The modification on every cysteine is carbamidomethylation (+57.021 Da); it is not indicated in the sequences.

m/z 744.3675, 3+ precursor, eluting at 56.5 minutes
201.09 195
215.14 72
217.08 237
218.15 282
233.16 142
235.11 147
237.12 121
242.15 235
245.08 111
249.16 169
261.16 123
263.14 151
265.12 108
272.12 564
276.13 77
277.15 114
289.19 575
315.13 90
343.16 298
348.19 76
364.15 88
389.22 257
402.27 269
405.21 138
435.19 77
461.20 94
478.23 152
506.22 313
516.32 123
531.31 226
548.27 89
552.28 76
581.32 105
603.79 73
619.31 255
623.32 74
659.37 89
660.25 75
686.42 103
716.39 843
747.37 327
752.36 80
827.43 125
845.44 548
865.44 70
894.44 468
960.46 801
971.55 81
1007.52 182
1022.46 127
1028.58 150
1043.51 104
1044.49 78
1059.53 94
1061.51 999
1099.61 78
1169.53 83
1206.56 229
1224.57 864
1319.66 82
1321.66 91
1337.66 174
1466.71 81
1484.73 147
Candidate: AAEAYLQFLYTDEGQEIAAK [almost certain, 99%]
Modifications: none | Monoisotopic mass: 2230.0794 Da | Matched intensity: 86% | Bonds covered: 16 of 19 | From protein: Sulfate-binding protein (cysP, Q0K9H7) | Protein's organism: Cupriavidus necator | Precursor neutral mass: 2230.081 Da
Peak identities: 201.09 internal AE, 217.08 internal TD, 218.15 y2, 233.16 internal FL-CO, 235.11 internal AY, 237.12 internal YT-CO, 242.15 internal LQ, 245.08 internal DE, 249.16 internal YL-CO, 261.16 internal FL, 265.12 internal YT, 272.12 b3, 276.13 internal QF, 277.15 internal YL, 289.19 y3, 315.13 internal EGQ, 343.16 b4, 348.19 internal AYL, 364.15 internal EAY, 389.22 internal LQF, 402.27 y4, 405.21 internal YLQ, 435.19 internal AEAY, 478.23 a5, 506.22 b5, 531.31 y5, 552.28 internal YLQF, 603.79 y11-H2O²⁺, 619.31 b6, 659.37 y6, 716.39 y7, 747.37 b7, 827.43 y8-H2O, 845.44 y8, 894.44 b8, 960.46 y9, 1007.52 b9, 1043.51 y10-H2O, 1044.49 y10-NH3, 1061.51 y10, 1206.56 y11-H2O, 1224.57 y11, 1337.66 y12, 1466.71 y13-H2O, 1484.73 y13

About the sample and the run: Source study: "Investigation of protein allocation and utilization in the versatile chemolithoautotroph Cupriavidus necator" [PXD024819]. Sample organism: Cupriavidus necator H16. The sample: strain: H16 (DSM 428); genome: GCA_000009285.2; material: whole cells; setting: chemostat steady state; medium: minimal medium, ammonium limitation (fructose carbon source); dilution rate: 0.25 per hour. The digest was prepared with trypsin. For these measurements the instrument was Q Exactive HF and fragmentation was done by HCD.